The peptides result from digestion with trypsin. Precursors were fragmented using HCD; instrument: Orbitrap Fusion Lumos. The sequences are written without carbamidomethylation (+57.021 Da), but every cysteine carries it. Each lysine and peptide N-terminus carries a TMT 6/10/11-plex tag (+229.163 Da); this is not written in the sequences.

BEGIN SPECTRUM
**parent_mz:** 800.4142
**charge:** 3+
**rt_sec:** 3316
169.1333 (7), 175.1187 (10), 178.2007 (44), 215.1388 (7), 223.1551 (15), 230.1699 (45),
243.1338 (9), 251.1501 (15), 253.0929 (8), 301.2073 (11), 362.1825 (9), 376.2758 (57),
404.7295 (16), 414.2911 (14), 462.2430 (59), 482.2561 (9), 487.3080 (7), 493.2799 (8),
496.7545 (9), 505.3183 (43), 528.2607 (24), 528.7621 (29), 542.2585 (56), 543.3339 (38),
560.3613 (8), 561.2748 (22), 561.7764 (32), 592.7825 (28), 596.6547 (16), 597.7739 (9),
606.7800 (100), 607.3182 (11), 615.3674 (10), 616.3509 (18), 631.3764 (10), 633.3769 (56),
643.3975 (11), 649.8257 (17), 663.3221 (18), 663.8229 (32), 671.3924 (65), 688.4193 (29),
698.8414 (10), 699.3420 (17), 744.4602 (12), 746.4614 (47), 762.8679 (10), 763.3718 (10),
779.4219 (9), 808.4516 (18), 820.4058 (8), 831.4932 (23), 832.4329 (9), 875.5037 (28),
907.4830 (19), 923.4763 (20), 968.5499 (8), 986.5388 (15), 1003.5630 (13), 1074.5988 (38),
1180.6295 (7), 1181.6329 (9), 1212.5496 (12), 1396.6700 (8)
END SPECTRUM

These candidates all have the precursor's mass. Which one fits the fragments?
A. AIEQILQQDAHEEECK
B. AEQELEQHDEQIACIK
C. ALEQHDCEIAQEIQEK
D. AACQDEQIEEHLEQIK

C, which is ALEQHDCEIAQEIQEK. Matched b and y ion counts: 5 for A, 2 for B, 22 for C and 3 for D.

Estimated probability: 99%
Identified fragments: 606.7800 b8^2 | 671.3924 b4 | 462.2430 b6^2 | 376.2758 y1 | 542.2585 b7^2 | 633.3769 y3 | 746.4614 y4 | 230.1699 cleaved tag | 505.3183 y2 | 543.3339 b3 | 1074.5988 y7 | 875.5037 y5 | 923.4763 b6 | 808.4516 b5 | 663.3221 b9^2 | 616.3509 y3-17 | 404.7295 b5^2 | 986.5388 y6-17 | 414.2911 b2 | 1003.5630 y6 | 1212.5496 b8 | 301.2073 b1 | 643.3975 a4 | 615.3674 y3-18 | 763.3718 b11^2 13C | 698.8414 b10^2 | 762.8679 b11^2 | 597.7739 b8-18^2 | 243.1338 int LE | 253.0929 int HD | 1396.6700 b10 | 493.2799 y6-18^2 | 215.1388 int LE-28 | 487.3080 y2-18